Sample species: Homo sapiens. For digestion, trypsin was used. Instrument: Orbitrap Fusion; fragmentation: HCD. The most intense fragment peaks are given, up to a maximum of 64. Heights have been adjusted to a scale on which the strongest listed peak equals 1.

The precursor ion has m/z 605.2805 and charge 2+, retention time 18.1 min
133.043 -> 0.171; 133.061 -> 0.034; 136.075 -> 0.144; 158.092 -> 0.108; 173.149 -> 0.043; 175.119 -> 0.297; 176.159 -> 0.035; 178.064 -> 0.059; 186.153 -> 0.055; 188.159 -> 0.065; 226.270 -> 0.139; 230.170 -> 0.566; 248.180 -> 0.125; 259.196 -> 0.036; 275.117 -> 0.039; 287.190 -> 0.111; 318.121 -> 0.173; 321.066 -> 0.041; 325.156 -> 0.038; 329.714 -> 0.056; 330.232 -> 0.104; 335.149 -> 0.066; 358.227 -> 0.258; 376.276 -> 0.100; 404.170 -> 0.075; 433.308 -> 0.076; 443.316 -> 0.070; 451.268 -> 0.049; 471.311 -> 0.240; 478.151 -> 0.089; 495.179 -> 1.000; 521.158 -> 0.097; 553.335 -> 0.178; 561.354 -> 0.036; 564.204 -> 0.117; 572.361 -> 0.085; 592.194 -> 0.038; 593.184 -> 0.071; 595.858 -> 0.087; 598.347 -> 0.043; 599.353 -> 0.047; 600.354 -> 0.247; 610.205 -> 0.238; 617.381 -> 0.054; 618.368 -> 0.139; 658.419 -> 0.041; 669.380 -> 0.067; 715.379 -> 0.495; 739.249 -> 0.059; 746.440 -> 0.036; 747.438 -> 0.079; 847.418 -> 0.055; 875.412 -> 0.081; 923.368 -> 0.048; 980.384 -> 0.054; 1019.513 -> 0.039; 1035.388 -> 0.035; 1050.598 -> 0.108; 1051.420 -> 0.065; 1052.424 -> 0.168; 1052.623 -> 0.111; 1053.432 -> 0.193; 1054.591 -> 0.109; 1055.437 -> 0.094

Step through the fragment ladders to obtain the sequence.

Charge 2+ and m/z 605.2805 put the neutral mass of the precursor at 1208.546 Da.

y ladder (C-terminus first), start = water + proton (19.018):
y1 175.119: +156.101 = R
y2 335.149: +160.030 = C(+57.02)
y3 495.179: +160.030 = C(+57.02)
y4 610.205: +115.026 = a gap consistent with D
y5 739.249: +129.044 = E
y7 923.368: +184.119 = possibly A + L/I
Interval from the last y ion to the full peptide (MH+): 286.19 = G with the terminal +229.16

From a start of one proton (1.007), the b ions read from the N-terminal end:
b1 287.190: +286.183 = G with the terminal +229.16
b2 358.227: +71.037 = A
b3 471.311: +113.084 = L/I
b4 600.354: +129.043 = E
b5 715.379: +115.025 = a gap consistent with D
b6 875.412: +160.033 = C(+57.02)
The last b ion falls 316.13 short of MH+ minus water, which corresponds to possibly C(+57.02) + R

Reading, N- to C-terminus: (tmt)-GALE(115.025 Da)C(cam)C(cam)R (unresolved stretches are given as masses). Any L could be I.

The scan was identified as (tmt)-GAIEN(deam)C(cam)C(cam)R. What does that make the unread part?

- N(deam): calculated 115.027, observed 115.025
Total: 1208.548 Da calculated, 1208.546 Da from the precursor.

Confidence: confident
Fragment matches: y(3) 495.18, intact tag 230.17, b(5) 715.38, y(1) 175.12, b(2) 358.23, b(4) 600.35, b(3) 471.31, y(4) 610.21, y(2)-NH3 318.12, C(cam) immonium 133.04, b(1) 287.19, y(1)-NH3 158.09, a(2) 330.23, y(3)-NH3 478.15, a(4) 572.36, b(6) 875.41, y(4)-NH3 593.18, a(3) 443.32, y(2) 335.15, y(5) 739.25, a(6) 847.42, y(7) 923.37, int(C(cam)C(cam)) 321.07, y(4)-H2O 592.19, a(1) 259.20